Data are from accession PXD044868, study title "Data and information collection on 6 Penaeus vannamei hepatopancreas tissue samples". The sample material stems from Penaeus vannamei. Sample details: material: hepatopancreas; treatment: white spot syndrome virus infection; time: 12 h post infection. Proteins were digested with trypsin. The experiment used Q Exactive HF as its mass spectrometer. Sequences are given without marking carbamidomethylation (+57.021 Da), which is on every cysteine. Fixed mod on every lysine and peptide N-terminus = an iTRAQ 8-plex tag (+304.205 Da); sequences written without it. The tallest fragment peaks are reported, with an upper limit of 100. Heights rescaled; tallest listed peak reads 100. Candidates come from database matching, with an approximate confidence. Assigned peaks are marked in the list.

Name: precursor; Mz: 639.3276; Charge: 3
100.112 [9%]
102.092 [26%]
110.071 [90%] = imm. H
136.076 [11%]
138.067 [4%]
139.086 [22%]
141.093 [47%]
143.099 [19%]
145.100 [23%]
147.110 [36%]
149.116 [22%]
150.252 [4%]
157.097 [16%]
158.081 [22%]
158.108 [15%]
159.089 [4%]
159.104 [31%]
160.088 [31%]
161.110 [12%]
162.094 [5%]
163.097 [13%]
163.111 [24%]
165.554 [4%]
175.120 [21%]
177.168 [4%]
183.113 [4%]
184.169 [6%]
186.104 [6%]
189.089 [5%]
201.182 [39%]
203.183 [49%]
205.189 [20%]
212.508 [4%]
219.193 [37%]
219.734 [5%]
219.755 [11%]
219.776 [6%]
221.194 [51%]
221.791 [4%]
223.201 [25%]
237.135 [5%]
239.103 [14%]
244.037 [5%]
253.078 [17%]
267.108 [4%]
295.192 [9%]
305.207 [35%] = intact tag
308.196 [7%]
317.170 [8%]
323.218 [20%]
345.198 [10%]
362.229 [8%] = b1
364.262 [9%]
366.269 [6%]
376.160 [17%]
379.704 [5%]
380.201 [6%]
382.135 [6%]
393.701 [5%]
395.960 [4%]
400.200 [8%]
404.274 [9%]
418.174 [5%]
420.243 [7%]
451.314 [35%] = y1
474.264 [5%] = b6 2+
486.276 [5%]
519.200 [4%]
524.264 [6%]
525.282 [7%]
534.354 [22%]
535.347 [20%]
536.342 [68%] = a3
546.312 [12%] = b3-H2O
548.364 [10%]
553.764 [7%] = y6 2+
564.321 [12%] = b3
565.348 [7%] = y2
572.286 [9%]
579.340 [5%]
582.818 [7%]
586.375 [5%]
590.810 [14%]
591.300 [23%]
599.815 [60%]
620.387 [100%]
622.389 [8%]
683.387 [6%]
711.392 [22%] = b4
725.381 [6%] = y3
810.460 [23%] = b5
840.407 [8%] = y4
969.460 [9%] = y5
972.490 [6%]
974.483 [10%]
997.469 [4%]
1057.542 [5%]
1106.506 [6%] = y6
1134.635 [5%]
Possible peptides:
1) GTTFVHEDCNK (prob. 0.90)
Elemental formula: C68[13C]14H130N22[15N]2O26S; Calculated monoisotopic mass: 1914.9719 Da; Explained intensity: 22%; Termini: one end was not made by the enzyme